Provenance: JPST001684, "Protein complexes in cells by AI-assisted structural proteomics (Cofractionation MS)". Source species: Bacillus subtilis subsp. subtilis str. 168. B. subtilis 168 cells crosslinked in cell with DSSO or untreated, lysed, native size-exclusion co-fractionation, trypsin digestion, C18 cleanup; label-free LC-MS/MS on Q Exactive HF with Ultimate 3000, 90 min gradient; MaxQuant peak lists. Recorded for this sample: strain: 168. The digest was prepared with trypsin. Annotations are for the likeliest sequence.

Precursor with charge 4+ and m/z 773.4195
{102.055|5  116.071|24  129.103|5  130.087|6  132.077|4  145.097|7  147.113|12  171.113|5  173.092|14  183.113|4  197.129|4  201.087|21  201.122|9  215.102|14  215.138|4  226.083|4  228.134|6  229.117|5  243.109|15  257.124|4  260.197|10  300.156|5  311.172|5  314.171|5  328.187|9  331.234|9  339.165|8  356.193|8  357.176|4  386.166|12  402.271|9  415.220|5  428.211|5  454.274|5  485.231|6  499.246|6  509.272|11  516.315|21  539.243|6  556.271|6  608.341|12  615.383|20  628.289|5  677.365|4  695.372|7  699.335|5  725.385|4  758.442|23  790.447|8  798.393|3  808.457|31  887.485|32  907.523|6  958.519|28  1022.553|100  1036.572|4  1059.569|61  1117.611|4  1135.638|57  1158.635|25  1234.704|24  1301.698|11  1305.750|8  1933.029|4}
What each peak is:
- 147.113: y1 +K
- 260.197: y2 +L
- 331.234: y3 +A
- 402.271: y4 +A
- 516.315: y5 +N
- 615.383: y6 +V
- 758.442: y7 +E[Methyl]
- 887.485: y8 +E
- 958.519: y9 +A
- 1059.569: y10 +T
- 1158.635: y11 +V
- 1301.698: y12 +E[Methyl]
- 197.129: b2 +VP
- 509.272: b5 +TPN
- 608.341: b6 +V
- 695.372: b7 +S
- 808.457: b8 +L
- 907.523: b9 +V
- 1022.553: b10 +D
- 1135.638: b11 +L
- 1234.704: b12 +V
- 1305.750: b13 +A
- 1933.029: b18
- 129.103: y1-H2O
- 130.087: y1-NH3
- 677.365: b7-H2O
- 790.447: b8-H2O
- 145.097: internal TA-CO
- 171.113: internal VA
- 173.092: internal TA
- 183.113: internal SL-H2O
- 201.087: internal AE
- 201.122: internal SL
- 215.102: internal VD
- 228.134: internal LN
- 229.117: internal DL
- 243.109: internal NQ
- 257.124: internal NAA
- 300.156: internal VAE
- 311.172: internal PNV
- 314.171: internal AEL
- 328.187: internal LVD
- 339.165: internal ELN-H2O
- 356.193: internal LNQ
- 357.176: internal ELN
- 386.166: internal NQE[Methyl]
- 415.220: internal SLVD
- 428.211: internal AELN
- 102.055: imm. E
Proposed sequence: VPTPNVSLVDLVAELNQE[Methyl]VTAEE[Methyl]VNAALK - 0.80; or VPTPNVSLVDLVAE[Methyl]LNQEVTAEE[Methyl]VNAALK - 0.10; or anything else - 0.10
The site of the modification is ambiguous.
Organism: Bacillus subtilis